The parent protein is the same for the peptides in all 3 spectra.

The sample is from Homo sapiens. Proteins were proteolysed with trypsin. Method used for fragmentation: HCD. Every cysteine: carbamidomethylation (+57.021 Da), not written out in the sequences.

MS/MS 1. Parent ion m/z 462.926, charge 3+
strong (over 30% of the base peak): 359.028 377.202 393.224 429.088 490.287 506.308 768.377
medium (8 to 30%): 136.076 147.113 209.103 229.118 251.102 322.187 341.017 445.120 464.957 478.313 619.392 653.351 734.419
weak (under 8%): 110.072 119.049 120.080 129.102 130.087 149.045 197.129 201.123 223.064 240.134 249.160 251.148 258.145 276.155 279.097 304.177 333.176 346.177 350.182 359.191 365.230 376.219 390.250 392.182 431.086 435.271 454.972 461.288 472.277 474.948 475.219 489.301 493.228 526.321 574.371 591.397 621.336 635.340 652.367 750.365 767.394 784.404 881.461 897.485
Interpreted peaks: 147.113 [y1+ +K], 276.155 [y2+ +Q[Deamidated]], 377.202 [y3+ +T], 490.287 [y4+ +L], 653.351 [y5+ +Y], 768.377 [y6+ +D], 881.461 [y7+ +I], 209.103 [b2+ +AH], 322.187 [b3+ +L], 393.224 [b4+ +A], 506.308 [b5+ +L], 619.392 [b6+ +I], 734.419 [b7+ +D], 897.485 [b8+ +Y], 129.102 [y1-H2O+], 130.087 [y1-NH3+], 258.145 [y2-H2O+], 359.191 [y3-H2O+], 472.277 [y4-H2O+], 635.340 [y5-H2O+], 750.365 [y6-H2O+], 304.177 [b3-H2O+], 365.230 [a4+], 478.313 [a5+], 591.397 [a6+], 201.123 [internal-ID-CO], 229.118 [internal-ID], 251.102 [internal-DY-CO], 251.148 [internal-HL], 279.097 [internal-DY], 392.182 [internal-IDY], 435.271 [internal-HLAL], 493.228 [internal-DYLT], 110.072 [immonium H], 136.076 [immonium Y]
Best match: AHLALIDYLTQ[Deamidated]K - near certain

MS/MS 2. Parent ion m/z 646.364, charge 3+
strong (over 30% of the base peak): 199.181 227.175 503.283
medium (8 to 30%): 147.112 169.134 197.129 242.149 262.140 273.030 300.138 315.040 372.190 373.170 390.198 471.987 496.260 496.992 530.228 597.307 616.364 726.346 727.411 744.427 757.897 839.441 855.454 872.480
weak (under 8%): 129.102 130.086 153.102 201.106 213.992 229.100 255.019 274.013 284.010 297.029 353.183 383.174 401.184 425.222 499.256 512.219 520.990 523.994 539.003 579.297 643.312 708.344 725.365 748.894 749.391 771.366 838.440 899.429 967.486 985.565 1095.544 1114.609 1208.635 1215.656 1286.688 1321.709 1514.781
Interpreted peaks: 147.112 [y1+ +K], 262.140 [y2+ +D], 390.198 [y3+ +Q], 503.283 [y4+ +L], 616.364 [y5+ +L], 744.427 [y6+ +Q], 872.480 [y7+ +Q], 985.565 [y8+ +I], 1114.609 [y9+ +Q[Deamidated]], 1215.656 [y10+ +T], 1286.688 [y11+ +A], 1514.781 [y13+ +PM], 757.897 [y13++], 227.175 [b2+ +LI], 1321.709 [b12+], 129.102 [y1-H2O+], 130.086 [y1-NH3+], 372.190 [y3-H2O+], 373.170 [y3-NH3+], 855.454 [y7-NH3+], 748.894 [y13-H2O++], 749.391 [y13-NH3++], 199.181 [a2+], 169.134 [internal-PV-CO], 197.129 [internal-PV], 201.106 [internal-PM-CO], 229.100 [internal-PM], 242.149 [internal-IQ], 300.138 [internal-PMA], 401.184 [internal-PMAT], 425.222 [internal-PVPM], 496.260 [internal-PVPMA], 530.228 [internal-PMATQ[Deamidated]], 597.307 [internal-PVPMAT], 643.312 [internal-PMATQ[Deamidated]I]
Best match: LIPVPMATQ[Deamidated]IQQLLQDK - near certain

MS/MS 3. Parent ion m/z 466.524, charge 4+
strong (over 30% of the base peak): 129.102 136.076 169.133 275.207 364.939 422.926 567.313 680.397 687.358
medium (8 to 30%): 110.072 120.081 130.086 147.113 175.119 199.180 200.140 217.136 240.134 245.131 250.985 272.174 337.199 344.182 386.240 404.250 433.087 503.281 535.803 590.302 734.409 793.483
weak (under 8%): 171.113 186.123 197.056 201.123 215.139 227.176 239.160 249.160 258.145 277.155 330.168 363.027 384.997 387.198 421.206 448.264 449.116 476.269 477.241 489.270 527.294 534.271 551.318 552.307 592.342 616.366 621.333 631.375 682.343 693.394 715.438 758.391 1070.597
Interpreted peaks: 147.113 [y1+ +K], 275.207 [y2+ +K], 404.250 [y3+ +E], 567.313 [y4+ +Y], 680.397 [y5+ +L], 793.483 [y6+ +I], 200.140 [b2+ +KA], 337.199 [b3+ +H], 1070.597 [b9+], 535.803 [b9++], 592.342 [b10++ +I], 129.102 [y1-H2O+], 130.086 [y1-NH3+], 386.240 [y3-H2O+], 448.264 [b4-NH3+], 527.294 [b9-NH3++], 199.180 [internal-LI-CO], 227.176 [internal-LI], 240.134 [internal-EK-H2O], 249.160 [internal-LY-CO], 258.145 [internal-EK], 277.155 [internal-LY], 330.168 [internal-SEL], 421.206 [internal-YEK], 110.072 [immonium H], 136.076 [immonium Y]
Best match: KAHKYSELIILYEKK - near certain

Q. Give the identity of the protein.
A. Vam6/Vps39-like protein (VPS39, Q96JC1).

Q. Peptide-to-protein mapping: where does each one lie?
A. LIPVPMATQIQQLLQDK (306-322), AHLALIDYLTQK (412-423), KAHKYSELIILYEKK (498-512).

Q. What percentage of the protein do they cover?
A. Coverage = 44/886 residues = 5%.